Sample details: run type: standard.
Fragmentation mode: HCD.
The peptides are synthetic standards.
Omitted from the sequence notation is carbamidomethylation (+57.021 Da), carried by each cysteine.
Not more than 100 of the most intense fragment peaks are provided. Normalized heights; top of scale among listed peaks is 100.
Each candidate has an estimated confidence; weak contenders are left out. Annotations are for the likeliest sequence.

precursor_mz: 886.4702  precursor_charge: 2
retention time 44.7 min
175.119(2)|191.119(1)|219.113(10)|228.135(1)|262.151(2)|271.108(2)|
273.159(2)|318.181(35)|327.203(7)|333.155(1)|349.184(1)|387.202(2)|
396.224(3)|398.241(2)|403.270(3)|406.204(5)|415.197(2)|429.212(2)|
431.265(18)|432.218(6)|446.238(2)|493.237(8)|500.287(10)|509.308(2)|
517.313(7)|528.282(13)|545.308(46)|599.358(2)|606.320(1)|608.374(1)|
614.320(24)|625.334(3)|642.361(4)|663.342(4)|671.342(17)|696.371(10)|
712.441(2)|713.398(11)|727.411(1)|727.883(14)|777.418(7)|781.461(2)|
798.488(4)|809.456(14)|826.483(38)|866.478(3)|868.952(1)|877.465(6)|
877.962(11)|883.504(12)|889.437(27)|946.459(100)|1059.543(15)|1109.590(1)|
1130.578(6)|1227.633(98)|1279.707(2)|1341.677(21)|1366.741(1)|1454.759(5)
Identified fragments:
175.119: y1
262.151: y2
349.184: y3
406.204: y4
493.237: y5
606.320: y6
663.342: y7
889.437: y9
946.459: y10
1059.543: y11
1130.578: y12
1227.633: y13
614.320: y13++
1341.677: y14
671.342: y14++
1454.759: y15
727.883: y15++
777.418: y16++
219.113: b2
318.181: b3
431.265: b4
545.308: b5
642.361: b6
713.398: b7
826.483: b8
883.504: b9
1109.590: b11
1279.707: b13
1366.741: b14
528.282: b5-NH3
625.334: b6-NH3
696.371: b7-NH3
809.456: b8-NH3
866.478: b9-NH3
191.119: a2
403.270: a4
517.313: a5
798.488: a8
877.465: precursor-H2O++
877.962: precursor-NH3++
228.135: internal LN
327.203: internal VLN
396.224: internal LNPA
Suggested sequence: AFVLNPAIGPEGLSGSSR
Estimated confidence: almost certain, 99%
Modifications: none | Theoretical neutral mass: 1770.9264 Da | Precursor mass error: -0.3 ppm | Explained intensity: 93% | Precursor neutral mass: 1770.926 Da